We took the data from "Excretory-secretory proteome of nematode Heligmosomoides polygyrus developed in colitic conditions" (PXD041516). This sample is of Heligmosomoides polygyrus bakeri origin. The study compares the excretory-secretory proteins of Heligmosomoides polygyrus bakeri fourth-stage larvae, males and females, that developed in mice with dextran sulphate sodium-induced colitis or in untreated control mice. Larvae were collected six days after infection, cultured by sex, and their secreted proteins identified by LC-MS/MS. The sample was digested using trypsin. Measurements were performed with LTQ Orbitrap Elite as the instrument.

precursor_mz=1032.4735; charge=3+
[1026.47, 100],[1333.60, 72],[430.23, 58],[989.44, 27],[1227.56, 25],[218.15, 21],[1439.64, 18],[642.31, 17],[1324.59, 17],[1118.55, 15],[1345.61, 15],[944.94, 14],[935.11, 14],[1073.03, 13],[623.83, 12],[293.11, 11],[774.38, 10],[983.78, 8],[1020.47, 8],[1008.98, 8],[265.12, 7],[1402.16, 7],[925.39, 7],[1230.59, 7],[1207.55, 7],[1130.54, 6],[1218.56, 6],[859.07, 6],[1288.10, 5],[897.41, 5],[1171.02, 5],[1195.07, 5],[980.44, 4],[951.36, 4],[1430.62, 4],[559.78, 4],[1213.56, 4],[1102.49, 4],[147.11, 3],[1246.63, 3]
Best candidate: EYIDDAEDKKPEDWDKPEHIPDPDAK
Confidence: 99%
Alternative assignments: n/a
Molecular formula: C136H199N33O50 | Precursor mass error: -1.8 ppm | Explained intensity: 94% | Cleavages seen: 17 of 25 | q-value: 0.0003 | Protein match: Calreticulin (crt, Q0VJ74) | Protein positions: 219-244 | Taxon: Heligmosomoides polygyrus | Order taken from the database: E1-Y2, P11-D13, W14-D15, P17-E18, P21-D22, P23-D24, A25-K26
Annotated peaks:
parent-18^3 1026.47
b22^2 1333.60
y4 430.23
b16^2 989.44
b20^2 1227.56
y2 218.15
b24^2 1439.64
y6 642.31
b22-18^2 1324.59
y10 1118.55
y23^2 1345.61
y16^2 944.94
y24^3 935.11
y18^2 1073.03
y11^2 623.83
b2 293.11
y13^2 774.38
y17^2 1008.98
a2 265.12
y24^2 1402.16
b15^2 925.39
y21^2 1230.59
b10 1207.55
y19^2 1130.54
b20-18^2 1218.56
y22^2 1288.10
y23^3 897.41
b19^2 1171.02
y20^2 1195.07
b16-18^2 980.44
b8 951.36
y10^2 559.78
b18^2 1102.49
y11 1246.63